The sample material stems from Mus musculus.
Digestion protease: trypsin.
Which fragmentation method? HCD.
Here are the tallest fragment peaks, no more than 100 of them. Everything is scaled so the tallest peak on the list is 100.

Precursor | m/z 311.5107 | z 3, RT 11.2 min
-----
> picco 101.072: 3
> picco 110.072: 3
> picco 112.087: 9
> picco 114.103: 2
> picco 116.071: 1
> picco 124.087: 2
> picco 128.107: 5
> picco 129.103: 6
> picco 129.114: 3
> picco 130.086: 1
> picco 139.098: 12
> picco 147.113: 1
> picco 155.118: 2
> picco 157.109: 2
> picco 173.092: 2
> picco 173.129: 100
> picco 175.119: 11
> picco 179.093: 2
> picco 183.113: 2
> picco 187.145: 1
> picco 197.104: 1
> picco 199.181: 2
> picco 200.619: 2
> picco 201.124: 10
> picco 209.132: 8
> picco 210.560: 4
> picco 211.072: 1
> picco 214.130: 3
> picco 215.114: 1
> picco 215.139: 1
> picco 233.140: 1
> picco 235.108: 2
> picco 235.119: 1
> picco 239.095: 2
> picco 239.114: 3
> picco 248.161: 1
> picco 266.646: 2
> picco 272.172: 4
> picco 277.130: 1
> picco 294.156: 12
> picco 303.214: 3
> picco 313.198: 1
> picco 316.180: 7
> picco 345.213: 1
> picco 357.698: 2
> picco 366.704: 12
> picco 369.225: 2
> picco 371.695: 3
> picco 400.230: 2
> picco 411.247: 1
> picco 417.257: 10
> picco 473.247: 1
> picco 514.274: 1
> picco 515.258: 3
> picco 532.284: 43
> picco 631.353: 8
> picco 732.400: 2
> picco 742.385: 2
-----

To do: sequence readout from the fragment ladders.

The precursor sits at m/z 311.5107 with charge 3+, so the neutral mass is 931.510 Da.

y ions read from the C-terminal end; the starting point is water plus a proton (19.018):
y1 175.119: +156.101 = R
y2 303.214: +128.095 = K
y3 417.257: +114.043 = N
y4 532.284: +115.027 = D
y5 631.353: +99.069 = V
y6 732.400: +101.047 = T
Subtracting the last y ion from MH+: 200.12 = a gap, perhaps L/I + S, or T + V

Partial sequence: <200.12>TVDNKR.

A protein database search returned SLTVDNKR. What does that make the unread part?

SL accounts for the 200.12 gap (calc. 200.116).
Whole peptide: calculated 931.509 Da, measured 931.510.

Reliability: firm
Peak labels:
  175.119 y1
  303.214 y2
  417.257 y3
  209.132 y3^2
  532.284 y4
  266.646 y4^2
  631.353 y5
  316.180 y5^2
  732.400 y6
  366.704 y6^2
  201.124 b2
  157.109 y1-18
  400.230 y3-17
  200.619 y3-17^2
  514.274 y4-18
  515.258 y4-17
  357.698 y6-18^2
  183.113 b2-18
  173.129 a2
  187.145 internal-LT-28
  215.139 internal-LT
  112.087 Imm-R-17
  129.114 Imm-R